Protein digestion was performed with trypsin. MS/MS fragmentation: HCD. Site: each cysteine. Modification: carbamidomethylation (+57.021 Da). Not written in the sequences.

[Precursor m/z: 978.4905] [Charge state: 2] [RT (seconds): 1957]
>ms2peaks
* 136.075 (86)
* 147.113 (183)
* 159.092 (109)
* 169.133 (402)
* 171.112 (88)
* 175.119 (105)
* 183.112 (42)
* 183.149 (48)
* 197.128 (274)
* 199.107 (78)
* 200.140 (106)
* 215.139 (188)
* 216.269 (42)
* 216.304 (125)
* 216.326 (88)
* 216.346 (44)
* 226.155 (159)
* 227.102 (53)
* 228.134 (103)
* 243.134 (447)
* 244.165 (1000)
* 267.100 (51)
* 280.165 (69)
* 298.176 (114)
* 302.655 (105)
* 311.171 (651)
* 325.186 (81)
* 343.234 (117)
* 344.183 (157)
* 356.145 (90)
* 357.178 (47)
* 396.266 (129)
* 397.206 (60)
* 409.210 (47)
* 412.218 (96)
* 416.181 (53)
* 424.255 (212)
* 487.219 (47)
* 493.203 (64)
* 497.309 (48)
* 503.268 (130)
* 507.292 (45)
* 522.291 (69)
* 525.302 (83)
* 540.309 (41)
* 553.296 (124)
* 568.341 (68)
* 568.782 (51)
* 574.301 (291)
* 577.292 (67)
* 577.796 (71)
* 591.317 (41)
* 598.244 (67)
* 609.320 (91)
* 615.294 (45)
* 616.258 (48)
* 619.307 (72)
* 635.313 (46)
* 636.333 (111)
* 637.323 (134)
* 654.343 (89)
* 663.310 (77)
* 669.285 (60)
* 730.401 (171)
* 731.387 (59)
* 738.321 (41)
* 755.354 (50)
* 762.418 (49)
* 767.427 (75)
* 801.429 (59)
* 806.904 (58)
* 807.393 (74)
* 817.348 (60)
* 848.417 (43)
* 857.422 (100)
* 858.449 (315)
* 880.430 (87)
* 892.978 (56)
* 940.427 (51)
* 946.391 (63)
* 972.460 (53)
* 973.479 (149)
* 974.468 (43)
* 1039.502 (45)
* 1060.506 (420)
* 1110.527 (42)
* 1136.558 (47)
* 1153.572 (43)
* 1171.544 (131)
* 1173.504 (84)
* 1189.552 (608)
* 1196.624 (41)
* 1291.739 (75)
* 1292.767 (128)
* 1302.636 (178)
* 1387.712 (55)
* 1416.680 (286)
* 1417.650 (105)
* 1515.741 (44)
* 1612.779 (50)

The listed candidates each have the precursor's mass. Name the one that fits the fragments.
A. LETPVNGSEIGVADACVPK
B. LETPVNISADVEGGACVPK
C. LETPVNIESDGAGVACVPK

Choice C (LETPVNIESDGAGVACVPK).

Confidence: near certain, 99%
Peak assignments: 147.11 = y1, 244.17 = y2, 343.23 = y3, 503.27 = y4, 574.30 = y5, 801.43 = y8, 858.45 = y9, 973.48 = y10, 1060.51 = y11, 1189.55 = y12, 1302.64 = y13, 1416.68 = y14, 1515.74 = y15, 806.90 = y16^2+, 857.42 = y17^2+, 243.13 = b2, 344.18 = b3, 540.31 = b5, 654.34 = b6, 767.43 = b7, 226.16 = y2-H2O, 1171.54 = y12-H2O, 848.42 = y17-H2O^2+, 522.29 = b5-H2O, 636.33 = b6-H2O, 637.32 = b6-NH3, 215.14 = a2, 169.13 = int(PV-CO), 171.11 = int(VA), 197.13 = int(PV), 199.11 = int(TP), 200.14 = int(NI-CO), 228.13 = int(NI), 280.17 = int(TPV-H2O), 298.18 = int(TPV), 311.17 = int(PVN), 357.18 = int(NIE), 412.22 = int(TPVN), 424.26 = int(PVNI), 553.30 = int(PVNIE)